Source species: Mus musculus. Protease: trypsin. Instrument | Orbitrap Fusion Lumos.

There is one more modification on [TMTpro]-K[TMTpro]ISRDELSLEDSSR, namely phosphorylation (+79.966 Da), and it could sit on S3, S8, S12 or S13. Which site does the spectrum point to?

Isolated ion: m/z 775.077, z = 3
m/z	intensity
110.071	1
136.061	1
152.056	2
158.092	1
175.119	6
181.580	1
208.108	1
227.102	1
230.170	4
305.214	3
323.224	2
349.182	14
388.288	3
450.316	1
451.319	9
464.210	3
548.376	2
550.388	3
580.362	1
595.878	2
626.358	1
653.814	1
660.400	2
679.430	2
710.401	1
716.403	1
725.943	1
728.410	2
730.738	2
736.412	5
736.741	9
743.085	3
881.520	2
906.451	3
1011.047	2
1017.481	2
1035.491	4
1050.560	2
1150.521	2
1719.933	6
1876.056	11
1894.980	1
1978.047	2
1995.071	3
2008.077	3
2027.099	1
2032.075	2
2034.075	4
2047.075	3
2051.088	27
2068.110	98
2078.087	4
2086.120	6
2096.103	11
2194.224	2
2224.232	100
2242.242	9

Supporting ion data: y8 at 906.451, y9 at 1035.491 and y10 at 1150.521. Fit: S3, not S8. With the modification on S3 there is a fit to y3 at 349.182, y4 at 464.210 and y9 at 1035.491; with it on S12 there is not. Agreement with y3 at 349.182, y4 at 464.210 and y9 at 1035.491 is found for S3 but not for S13. The modification is placed on S3, which gives [TMTpro]-K[TMTpro]IS[Phospho]RDELSLEDSSR.

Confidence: 99%
Peak labels: y1-NH3 at 158.092; y1 at 175.119; whole tag at 305.214; y3 at 349.182; y4 at 464.210; b5-H3PO4^2 at 595.878; y11^2 at 653.814; b6-H3PO4^2 at 660.400; b10-H3PO4^2 at 881.520; y8 at 906.451; y9-H2O at 1017.481; y9 at 1035.491; y10 at 1150.521